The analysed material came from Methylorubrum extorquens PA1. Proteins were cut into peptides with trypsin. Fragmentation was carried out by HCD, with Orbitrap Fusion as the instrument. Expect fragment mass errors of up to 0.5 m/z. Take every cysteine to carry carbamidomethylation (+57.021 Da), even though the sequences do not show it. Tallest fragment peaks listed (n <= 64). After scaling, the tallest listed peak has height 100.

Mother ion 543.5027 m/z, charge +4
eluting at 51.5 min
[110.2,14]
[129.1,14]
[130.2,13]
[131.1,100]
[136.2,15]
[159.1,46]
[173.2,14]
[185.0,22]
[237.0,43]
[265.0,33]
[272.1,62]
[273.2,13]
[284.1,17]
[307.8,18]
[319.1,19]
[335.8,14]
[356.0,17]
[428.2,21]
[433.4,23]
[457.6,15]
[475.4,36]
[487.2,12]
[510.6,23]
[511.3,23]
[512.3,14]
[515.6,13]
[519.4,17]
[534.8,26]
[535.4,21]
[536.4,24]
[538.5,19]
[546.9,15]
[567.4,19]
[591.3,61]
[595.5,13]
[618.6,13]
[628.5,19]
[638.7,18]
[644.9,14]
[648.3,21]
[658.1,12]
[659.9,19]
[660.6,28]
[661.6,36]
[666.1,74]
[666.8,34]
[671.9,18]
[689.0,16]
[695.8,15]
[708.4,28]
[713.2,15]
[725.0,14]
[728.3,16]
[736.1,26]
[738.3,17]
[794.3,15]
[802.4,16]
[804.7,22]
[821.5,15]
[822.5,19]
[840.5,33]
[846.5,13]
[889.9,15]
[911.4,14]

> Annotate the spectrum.
475.4,y5
840.5,y8
911.4,y9
736.1,y13++
804.7,y14++
591.3,y15+++
159.1,b2
822.5,y8-H2O
846.5,b7-H2O
131.1,a2
110.2,Imm-H
136.2,Imm-Y

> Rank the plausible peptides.
SAEIYHYMQHASDYGLSAK
Confidence: 0.99

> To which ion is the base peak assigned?
You are looking at a2 at m/z 131.1, which corresponds to the first 2 residues (SA), charge 1+, minus CO.

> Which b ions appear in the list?
b2.

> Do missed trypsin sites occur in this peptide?
Missed cleavages: none.

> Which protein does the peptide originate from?
Dihydrolipoyl dehydrogenase (pdhD, Q8KTE6), residues 56 to 74 (shared; other genes: 2).